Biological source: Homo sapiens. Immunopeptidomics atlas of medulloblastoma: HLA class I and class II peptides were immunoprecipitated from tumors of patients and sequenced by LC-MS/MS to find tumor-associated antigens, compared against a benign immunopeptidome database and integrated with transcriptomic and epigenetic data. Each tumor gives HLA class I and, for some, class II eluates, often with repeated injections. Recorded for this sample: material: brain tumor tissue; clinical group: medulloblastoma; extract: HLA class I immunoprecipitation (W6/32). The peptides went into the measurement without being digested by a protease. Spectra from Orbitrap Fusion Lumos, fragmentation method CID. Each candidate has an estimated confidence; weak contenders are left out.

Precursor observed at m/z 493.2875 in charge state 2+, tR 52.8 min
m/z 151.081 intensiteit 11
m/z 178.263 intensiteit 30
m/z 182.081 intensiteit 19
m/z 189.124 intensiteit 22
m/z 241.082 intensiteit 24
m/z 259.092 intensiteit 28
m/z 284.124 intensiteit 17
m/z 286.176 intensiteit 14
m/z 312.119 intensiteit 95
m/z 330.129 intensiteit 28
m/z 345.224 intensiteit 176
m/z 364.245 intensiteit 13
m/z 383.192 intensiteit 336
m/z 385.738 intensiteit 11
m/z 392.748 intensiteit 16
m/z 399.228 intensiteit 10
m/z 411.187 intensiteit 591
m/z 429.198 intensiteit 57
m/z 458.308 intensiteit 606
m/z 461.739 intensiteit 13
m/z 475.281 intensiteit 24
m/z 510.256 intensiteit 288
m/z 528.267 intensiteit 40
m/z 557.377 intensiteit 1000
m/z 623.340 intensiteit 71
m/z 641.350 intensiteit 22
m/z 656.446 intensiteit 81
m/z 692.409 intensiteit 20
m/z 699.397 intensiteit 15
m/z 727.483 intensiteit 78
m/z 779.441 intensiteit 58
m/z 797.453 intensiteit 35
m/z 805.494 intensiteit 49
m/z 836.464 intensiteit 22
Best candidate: EEAVLVRGL
Certainty: toss-up
Alternative assignments: EAEVVLRGL [long shot]; EAEVLVRGL [long shot]
The peaks leave doubt about the order of one residue pair.
Measured neutral mass: 984.560 Da
Peak labels (best match): {"189.124": "y2", "241.082": "b2-H2O", "259.092": "b2", "312.119": "b3-H2O", "330.129": "b3", "345.224": "y3", "364.245": "y7++", "399.228": "b7++", "411.187": "b4-H2O", "429.198": "b4", "557.377": "y5", "623.340": "b6-H2O", "641.350": "b6", "656.446": "y6", "727.483": "y7", "779.441": "b7-H2O", "797.453": "b7", "836.464": "b8-H2O"}